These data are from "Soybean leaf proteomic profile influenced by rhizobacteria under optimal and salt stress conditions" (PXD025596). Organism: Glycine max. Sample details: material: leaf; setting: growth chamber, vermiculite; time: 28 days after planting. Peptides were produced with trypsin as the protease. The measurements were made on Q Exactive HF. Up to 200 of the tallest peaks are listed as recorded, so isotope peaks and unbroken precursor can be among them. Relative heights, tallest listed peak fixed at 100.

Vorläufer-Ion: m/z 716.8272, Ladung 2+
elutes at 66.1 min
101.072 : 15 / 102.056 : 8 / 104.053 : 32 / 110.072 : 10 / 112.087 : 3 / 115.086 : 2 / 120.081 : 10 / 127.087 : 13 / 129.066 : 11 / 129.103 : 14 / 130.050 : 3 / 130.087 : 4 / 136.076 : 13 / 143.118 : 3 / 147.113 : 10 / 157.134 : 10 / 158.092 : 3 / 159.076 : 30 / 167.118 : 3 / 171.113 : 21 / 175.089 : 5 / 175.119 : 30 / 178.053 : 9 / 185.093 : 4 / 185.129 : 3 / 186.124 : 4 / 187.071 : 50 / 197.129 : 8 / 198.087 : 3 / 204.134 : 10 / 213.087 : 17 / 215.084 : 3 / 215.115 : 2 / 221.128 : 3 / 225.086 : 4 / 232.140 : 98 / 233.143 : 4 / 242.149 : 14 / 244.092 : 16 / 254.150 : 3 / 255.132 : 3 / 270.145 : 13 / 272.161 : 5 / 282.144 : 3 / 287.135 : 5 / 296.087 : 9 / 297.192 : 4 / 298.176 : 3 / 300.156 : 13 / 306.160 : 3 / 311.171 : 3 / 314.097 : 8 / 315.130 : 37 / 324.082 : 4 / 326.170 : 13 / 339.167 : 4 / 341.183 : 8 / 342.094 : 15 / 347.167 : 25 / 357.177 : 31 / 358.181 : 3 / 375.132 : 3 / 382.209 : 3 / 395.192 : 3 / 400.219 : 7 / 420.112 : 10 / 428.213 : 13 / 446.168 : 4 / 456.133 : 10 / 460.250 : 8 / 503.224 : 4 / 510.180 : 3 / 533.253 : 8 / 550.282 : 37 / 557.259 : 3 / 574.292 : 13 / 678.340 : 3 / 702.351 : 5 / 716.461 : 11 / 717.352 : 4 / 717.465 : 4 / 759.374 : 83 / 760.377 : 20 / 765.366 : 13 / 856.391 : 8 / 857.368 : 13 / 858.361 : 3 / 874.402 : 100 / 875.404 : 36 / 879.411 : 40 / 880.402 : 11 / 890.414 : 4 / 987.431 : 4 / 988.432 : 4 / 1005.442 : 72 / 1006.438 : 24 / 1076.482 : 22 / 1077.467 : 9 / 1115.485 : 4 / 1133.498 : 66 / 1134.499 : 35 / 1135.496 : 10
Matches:
1. DAIGAMNGQDLDGR, 70%
2. DAIAGMNGQDLDGR, 5%
Explained peaks, taking the likeliest candidate:
imm Q: 101.072
imm M: 104.053
imm R-NH3: 112.087
int(GA): 129.066
int(IG-CO): 143.118
int(AI-CO): 157.134
y1-NH3: 158.092
a2: 159.076
int(IG): 171.113
y1: 175.119
int(AI): 185.129
b2: 187.071
y2-NH3: 215.115
y2: 232.140
y2 isotope: 233.143
int(AIG): 242.149
int(QD): 244.092
a3: 272.161
b3-H2O: 282.144
b3: 300.156
b4-H2O: 339.167
y3: 347.167
b4: 357.177
b4 isotope: 358.181
a5: 400.219
b5: 428.213
y4: 460.250
y9++: 503.224
y8-H2O: 856.391
y8-NH3: 857.368
y8: 874.402
y8 isotope: 875.404
y9-H2O: 987.431
y9-H2O isotope: 988.432
y9: 1005.442
y9 isotope: 1006.438
y10: 1076.482
y11-H2O: 1115.485
y11: 1133.498
y11 isotope: 1134.499
y11 2nd isotope: 1135.496